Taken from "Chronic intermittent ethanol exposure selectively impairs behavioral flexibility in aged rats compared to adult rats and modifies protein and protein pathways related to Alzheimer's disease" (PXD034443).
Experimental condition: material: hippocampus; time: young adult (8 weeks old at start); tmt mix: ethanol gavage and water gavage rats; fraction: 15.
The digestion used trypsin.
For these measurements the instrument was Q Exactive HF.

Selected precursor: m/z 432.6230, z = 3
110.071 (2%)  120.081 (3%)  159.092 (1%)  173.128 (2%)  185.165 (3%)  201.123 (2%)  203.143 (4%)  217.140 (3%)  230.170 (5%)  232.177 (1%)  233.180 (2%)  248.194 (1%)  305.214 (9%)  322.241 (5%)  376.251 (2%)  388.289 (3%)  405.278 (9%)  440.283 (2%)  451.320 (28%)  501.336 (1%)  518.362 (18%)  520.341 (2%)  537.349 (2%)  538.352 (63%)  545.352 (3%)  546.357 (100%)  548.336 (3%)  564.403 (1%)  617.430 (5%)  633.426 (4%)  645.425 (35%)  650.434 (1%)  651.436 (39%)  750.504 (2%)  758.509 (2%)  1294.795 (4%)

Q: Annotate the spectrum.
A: internal LS-CO 173.128, internal LS 201.123, cleaved tag 305.214, a(2) 405.278, y(1) 451.320, a(3) 518.362, y(2)-H2O 520.341, y(2) 538.352, b(3) 546.357, a(4) 617.430, y(3)-H2O 633.426, b(4) 645.425, y(3) 651.436, y(4) 750.504, b(5) 758.509

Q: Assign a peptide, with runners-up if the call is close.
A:
- [TMTpro]-GAIVLSK[TMTpro] [0.98]

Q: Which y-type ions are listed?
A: y1, y2, y3 and y4.

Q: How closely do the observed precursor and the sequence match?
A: Expected m/z 432.6229; deviation +0.2 ppm.